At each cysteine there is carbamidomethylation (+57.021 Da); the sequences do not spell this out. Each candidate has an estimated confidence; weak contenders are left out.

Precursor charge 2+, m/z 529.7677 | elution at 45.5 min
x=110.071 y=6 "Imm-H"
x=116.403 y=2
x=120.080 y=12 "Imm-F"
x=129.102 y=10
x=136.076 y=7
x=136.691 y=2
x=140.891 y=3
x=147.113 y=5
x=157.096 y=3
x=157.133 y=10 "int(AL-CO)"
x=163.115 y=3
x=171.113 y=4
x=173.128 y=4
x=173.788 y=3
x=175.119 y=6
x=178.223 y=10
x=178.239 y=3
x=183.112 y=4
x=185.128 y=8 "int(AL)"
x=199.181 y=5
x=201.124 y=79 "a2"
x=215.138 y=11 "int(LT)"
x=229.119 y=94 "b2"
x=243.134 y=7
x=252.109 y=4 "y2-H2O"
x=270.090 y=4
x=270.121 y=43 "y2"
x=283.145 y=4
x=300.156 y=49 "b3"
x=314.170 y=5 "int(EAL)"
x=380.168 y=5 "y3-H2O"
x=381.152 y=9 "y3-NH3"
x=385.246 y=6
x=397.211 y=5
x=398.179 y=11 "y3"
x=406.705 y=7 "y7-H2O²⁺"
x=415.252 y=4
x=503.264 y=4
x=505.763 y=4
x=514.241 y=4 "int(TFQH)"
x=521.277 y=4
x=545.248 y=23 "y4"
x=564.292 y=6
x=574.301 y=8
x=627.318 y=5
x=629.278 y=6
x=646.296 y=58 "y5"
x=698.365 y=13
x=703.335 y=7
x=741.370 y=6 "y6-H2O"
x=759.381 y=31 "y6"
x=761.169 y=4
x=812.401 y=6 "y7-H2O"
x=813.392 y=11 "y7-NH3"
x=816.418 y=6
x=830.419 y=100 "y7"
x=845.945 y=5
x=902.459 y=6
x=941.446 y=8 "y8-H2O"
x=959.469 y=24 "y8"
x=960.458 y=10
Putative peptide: VEALTFQHN
Reliability: almost certain
Modified residues: none
Calculated mass: 1057.5193 Da
Mass error: +1.5 ppm
Bond coverage: 7 of 8
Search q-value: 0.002

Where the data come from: The proteins were cleaved with trypsin. Spectra were acquired by HCD fragmentation; the instrument was Orbitrap Fusion Lumos.